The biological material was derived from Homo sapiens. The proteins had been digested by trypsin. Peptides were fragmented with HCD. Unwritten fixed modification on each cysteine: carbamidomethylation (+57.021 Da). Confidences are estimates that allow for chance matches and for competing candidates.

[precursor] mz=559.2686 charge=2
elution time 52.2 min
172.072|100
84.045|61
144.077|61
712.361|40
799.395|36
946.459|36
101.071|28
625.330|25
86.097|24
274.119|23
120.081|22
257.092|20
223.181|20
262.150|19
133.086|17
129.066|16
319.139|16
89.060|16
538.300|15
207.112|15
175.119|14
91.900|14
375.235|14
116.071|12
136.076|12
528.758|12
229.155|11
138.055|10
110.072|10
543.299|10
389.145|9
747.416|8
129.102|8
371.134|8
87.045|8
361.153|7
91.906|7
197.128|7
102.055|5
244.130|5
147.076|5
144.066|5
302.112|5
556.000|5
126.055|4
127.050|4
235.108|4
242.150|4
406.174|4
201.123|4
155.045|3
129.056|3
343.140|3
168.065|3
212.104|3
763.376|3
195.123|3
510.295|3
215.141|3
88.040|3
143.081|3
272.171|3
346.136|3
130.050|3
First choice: (carb)-QFSSSYLSR, probability 99%
Precursor mass error: +2.4 ppm | Observed mass: 1116.523 Da | Order not fixed by the main ion series: none
Labelled peaks:
Q-NH3 immonium 84.045
L/I immonium 86.097
Q immonium 101.071
F immonium 120.081
Y immonium 136.076
a1 144.077
b1 172.072
y1 175.119
internal LS 201.123
internal FS-CO 207.112
internal FS 235.108
y2 262.150
b2-NH3 302.112
b2 319.139
y3 375.235
b3-NH3 389.145
b3 406.174
y4 538.300
y5 625.330
y6 712.361
y7 799.395
y8 946.459